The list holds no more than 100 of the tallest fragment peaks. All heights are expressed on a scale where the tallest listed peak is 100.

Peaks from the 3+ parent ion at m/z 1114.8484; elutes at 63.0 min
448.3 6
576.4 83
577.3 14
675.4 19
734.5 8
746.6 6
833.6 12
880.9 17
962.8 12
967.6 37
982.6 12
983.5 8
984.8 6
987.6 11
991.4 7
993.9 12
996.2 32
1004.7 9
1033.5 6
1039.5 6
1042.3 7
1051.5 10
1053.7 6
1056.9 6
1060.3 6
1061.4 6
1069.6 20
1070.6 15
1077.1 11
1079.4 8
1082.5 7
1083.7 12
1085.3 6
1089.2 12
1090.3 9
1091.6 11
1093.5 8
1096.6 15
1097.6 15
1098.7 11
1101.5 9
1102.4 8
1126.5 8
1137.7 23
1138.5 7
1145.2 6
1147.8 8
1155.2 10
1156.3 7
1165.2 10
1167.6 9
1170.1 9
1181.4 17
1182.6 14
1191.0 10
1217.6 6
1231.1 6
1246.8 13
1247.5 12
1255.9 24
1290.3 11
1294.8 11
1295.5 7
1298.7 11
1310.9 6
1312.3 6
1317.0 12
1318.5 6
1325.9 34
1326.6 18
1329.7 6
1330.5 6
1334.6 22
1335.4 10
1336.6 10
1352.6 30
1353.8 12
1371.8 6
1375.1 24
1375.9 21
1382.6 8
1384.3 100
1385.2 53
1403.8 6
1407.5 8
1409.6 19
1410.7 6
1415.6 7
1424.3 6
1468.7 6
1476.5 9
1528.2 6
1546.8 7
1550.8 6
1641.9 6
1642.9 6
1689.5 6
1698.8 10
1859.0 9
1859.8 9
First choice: FPTSTYD[+57.0215]LSGPEGPGPFEASQSAESAVPASSSK [0.15]; alternatively [+57.0215]-FPTSTYDLSGPEGPGPFEASQSAESAVPASSSK [0.15]
Explained peaks, taking the likeliest candidate:
1384.3,b27++
576.4,y6
967.6,y20++
1325.9,b26-H2O++
996.2,y21++
1352.6,b12
1255.9,b24++
1375.1,b27-H2O++
1137.7,y24++
1334.6,b12-H2O or b26++
1069.6,b9
675.4,y7
1409.6,b13
1181.4,y25++
1070.6,b9 M+1
577.3,y6 M+1
1246.8,b24-H2O++
833.6,y9 or y17-NH3++
1353.8,b12 M+1
982.6,b8
1290.3,b25-H2O++
1191.0,b23++
1051.5,b9-H2O or y22-H2O++
1004.7,b19++
1126.5,b10
983.5,b8 M+1
1033.5,y11
746.6,y8
1410.7,b13 M+1

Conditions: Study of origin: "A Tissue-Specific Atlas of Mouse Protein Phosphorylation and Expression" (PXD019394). organism=Mus musculus. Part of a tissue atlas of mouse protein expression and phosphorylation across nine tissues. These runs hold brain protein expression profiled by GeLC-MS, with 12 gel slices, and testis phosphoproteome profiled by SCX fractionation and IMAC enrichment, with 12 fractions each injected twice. Protein digestion was performed with trypsin. Instrument = LTQ Orbitrap; fragmentation = CID. Low-resolution MS/MS; allow 0.5 m/z on fragment masses.